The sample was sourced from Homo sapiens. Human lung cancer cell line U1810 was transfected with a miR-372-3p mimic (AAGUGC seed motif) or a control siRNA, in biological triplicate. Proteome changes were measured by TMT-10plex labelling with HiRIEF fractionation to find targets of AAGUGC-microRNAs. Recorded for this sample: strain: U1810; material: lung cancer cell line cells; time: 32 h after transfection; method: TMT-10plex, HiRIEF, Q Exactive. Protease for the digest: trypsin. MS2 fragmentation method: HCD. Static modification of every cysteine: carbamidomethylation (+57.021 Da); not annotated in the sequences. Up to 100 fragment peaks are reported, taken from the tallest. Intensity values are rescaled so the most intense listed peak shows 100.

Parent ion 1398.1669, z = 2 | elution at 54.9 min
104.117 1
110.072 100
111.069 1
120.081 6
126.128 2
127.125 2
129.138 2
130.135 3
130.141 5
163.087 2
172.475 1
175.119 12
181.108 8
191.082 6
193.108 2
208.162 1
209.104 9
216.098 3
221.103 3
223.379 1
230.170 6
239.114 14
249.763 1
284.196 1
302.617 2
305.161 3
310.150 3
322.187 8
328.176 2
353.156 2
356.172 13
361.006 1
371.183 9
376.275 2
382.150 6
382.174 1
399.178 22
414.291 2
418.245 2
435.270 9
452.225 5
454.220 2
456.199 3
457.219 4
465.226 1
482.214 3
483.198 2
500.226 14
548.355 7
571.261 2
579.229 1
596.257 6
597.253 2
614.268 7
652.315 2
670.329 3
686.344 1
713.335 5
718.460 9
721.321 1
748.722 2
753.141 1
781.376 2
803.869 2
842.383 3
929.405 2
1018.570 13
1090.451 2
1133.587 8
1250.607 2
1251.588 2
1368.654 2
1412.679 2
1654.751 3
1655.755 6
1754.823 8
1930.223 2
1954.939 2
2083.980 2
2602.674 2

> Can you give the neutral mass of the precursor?
2794.319 Da, calculated as (m/z − 1.00728) × 2.

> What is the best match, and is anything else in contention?
[+43.0058]-FAHTNVESLVNEYDDNGEGIILFR (99%)

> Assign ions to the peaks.
110.072 imm(H); 399.178 b3; 500.226 b4; 239.114 HT internal; 1018.570 y9; 175.119 y1; 209.104 AH internal; 718.460 y6; 435.270 y3; 371.183 a3; 322.187 y2; 181.108 AH-CO internal; 1133.587 y10; 614.268 b5; 548.355 y4; 191.082 b1; 120.081 imm(F); 596.257 b5-H2O; 713.335 b6; 452.225 HTNV internal; 221.103 HT-H2O internal; 482.214 b4-H2O; 310.150 AHT internal; 305.161 y2-NH3; 842.383 b7; 1654.751 y14; 216.098 TN internal; 418.245 y3-NH3; 353.156 HTN internal; 929.405 b8; 163.087 a1; 284.196 GII internal

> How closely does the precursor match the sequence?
-0.2 ppm, based on a calculated m/z of 1398.1672.

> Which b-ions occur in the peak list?
b1, b3, b4, b5, b6, b7 and b8.

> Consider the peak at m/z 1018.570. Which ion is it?
m/z 1018.570 is due to y9, that is, the last 9 residues (NGEGIILFR), charge 1+.